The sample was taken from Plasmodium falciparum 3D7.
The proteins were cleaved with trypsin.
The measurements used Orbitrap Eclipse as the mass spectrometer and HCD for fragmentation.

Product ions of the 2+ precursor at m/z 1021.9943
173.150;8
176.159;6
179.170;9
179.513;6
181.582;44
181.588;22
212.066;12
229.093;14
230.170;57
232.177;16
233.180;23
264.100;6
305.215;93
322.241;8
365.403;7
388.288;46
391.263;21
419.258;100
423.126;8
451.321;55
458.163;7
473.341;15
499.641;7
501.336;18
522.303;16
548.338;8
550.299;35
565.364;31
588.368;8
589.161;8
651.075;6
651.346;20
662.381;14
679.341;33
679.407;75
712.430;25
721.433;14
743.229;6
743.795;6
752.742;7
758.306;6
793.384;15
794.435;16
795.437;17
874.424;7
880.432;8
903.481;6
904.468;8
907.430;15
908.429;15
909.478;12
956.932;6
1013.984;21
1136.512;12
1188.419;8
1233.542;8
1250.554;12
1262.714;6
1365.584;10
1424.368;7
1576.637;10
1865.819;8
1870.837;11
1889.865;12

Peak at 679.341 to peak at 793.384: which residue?
Observed 114.043, residue mass 114.043, matched to asparagine (N).

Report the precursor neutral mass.
Computed: 2041.974 Da. Method: (m/z − 1.00728) × 2.

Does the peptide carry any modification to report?
Yes, a TMTpro tag on the N-terminus and a TMTpro tag on K12.

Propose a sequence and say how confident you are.
1. [TMTpro]-NMENNNNNDNNK[TMTpro]	0.99

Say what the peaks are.
305.215 -> whole tag; 391.263 -> a1; 419.258 -> b1; 451.321 -> y1; 458.163 -> internal NNND; 522.303 -> a2; 548.338 -> y2-NH3; 550.299 -> b2; 565.364 -> y2; 651.346 -> a3; 662.381 -> y3-NH3; 679.341 -> b3; 679.407 -> y3; 793.384 -> b4; 794.435 -> y4; 907.430 -> b5; 908.429 -> b5+i

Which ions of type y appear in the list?
y1, y2, y3 and y4.

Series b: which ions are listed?
b1, b2, b3, b4 and b5.

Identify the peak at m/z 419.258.
m/z 419.258 represents b1, namely the first residue (N), charge 1+.

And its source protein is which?
26S protease regulatory subunit 8, putative (PF3D7_1248900, Q8I4U5), residues 25 to 36.